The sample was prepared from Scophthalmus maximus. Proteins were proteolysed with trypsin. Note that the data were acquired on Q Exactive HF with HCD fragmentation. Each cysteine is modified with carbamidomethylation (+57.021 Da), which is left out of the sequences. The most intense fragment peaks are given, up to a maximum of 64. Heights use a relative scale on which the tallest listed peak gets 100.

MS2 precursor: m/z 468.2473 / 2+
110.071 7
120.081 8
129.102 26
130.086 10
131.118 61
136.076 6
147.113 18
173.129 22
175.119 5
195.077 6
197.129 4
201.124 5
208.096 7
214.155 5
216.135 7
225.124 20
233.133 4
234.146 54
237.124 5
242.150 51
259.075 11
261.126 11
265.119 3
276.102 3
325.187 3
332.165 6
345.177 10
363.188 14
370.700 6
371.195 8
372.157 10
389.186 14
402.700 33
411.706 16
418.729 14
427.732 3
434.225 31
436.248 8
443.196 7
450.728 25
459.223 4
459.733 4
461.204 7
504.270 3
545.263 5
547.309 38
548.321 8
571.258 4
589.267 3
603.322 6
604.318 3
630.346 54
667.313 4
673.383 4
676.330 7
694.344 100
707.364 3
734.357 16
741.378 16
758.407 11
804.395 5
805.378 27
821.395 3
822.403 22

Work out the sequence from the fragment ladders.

With a charge of 2+, the precursor at m/z 468.2473 amounts to 934.480 Da as a neutral molecule.

The y series goes from the C-terminus, and its starting value is water plus a proton (19.018):
y1 147.113: +128.095 = K
y2 234.146: +87.033 = S
y3 363.188: +129.042 = E
y4 434.225: +71.037 = A
y5 547.309: +113.084 = L/I
y6 694.344: +147.035 = M(+15.99)
y7 822.403: +128.059 = Q
Subtracting the last y ion from MH+: 113.08 = L/I

b series, read from the N-terminus, beginning at a proton (1.007):
b2 242.150: +241.143 = a gap, perhaps L/I + Q
b3 389.186: +147.036 = M(+15.99)

We match the spectrum to LQM(ox)LAESK, calculated mass 934.479 Da. The ladders do not distinguish L from I.

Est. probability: 99%
Ion assignments:
147.113 y1 +K
234.146 y2 +S
363.188 y3 +E
434.225 y4 +A
547.309 y5 +L
694.344 y6 +M(ox)
822.403 y7 +Q
411.706 y7(2+)
242.150 b2 +LQ
389.186 b3 +M(ox)
129.102 y1-H2O
130.086 y1-NH3
216.135 y2-H2O
345.177 y3-H2O
630.346 y6-CH4SO
676.330 y6-H2O
758.407 y7-CH4SO
804.395 y7-H2O
805.378 y7-NH3
402.700 y7-H2O(2+)
225.124 b2-NH3
325.187 b3-CH4SO
372.157 b3-NH3
214.155 a2
436.248 precursor-CH4SO(2+)
459.733 precursor-NH3(2+)
233.133 internal M(ox)L-CO
261.126 internal M(ox)L
276.102 internal QM(ox)
332.165 internal M(ox)LA
461.204 internal M(ox)LAE